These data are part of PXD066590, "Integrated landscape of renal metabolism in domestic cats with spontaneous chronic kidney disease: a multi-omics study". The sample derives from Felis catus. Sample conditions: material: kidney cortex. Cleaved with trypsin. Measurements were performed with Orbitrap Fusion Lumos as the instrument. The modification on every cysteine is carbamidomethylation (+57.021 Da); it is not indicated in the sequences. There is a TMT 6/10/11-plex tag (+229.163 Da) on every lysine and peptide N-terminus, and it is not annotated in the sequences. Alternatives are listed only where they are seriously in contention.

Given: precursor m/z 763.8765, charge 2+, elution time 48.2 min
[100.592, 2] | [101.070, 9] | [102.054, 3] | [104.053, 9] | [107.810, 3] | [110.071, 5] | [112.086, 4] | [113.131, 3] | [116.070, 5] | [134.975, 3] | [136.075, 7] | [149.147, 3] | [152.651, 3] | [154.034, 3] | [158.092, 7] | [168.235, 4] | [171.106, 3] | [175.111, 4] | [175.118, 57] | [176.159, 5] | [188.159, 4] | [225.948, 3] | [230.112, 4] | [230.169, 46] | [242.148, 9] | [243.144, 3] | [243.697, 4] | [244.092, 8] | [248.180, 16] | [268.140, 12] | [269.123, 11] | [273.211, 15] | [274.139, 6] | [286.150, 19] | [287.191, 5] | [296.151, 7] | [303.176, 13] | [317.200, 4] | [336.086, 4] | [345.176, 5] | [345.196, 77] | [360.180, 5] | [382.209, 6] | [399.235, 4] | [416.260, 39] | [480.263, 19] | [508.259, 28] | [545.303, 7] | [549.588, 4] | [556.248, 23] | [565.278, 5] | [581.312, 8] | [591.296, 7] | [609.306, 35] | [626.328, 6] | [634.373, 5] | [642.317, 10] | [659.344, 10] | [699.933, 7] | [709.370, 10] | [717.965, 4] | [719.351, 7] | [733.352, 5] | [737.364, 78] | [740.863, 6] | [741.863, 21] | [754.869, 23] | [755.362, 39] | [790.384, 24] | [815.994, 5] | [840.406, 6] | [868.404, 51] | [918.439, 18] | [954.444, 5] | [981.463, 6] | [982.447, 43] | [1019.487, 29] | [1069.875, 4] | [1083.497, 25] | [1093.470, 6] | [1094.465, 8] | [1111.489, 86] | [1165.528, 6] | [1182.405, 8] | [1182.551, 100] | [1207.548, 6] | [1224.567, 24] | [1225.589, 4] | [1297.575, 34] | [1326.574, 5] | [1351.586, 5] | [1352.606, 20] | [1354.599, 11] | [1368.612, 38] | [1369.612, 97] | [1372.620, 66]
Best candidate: DYTQMNELQR 0.99
Modified residues: only the fixed ones | Calculated mass: 1525.7398 Da | Mass error: -0.9 ppm | Bond coverage: 9 of 9 | Species: Felis catus | Neutral mass: 1525.738 Da
Ion assignments: imm(Q) = 101.070, imm(E) = 102.054, imm(M) = 104.053, imm(R-NH3) = 112.086, imm(Y) = 136.075, y1-NH3 = 158.092, y1 = 175.118, int TQ = 230.112, cleaved tag = 230.169, int LQ = 242.148, int NE = 244.092, y2-NH3 = 286.150, y2 = 303.176, a1 = 317.200, b1 = 345.196, y3-NH3 = 399.235, y3 = 416.260, a2 = 480.263, b2 = 508.259, y4 = 545.303, a3 = 581.312, b3-H2O = 591.296, b3 = 609.306, y5-NH3 = 642.317, y5 = 659.344, a4 = 709.370, b4-H2O = 719.351, b4 = 737.364, precursor-H2O²⁺ = 754.869, precursor-NH3²⁺ = 755.362, y6 = 790.384, a5 = 840.406, b5 = 868.404, y7 = 918.439, b6 = 982.447, y8 = 1019.487, a7 = 1083.497, b7-H2O = 1093.470, b7-NH3 = 1094.465, b7 = 1111.489, y9-NH3 = 1165.528, y9 = 1182.551, b8-NH3 = 1207.548, b8 = 1224.567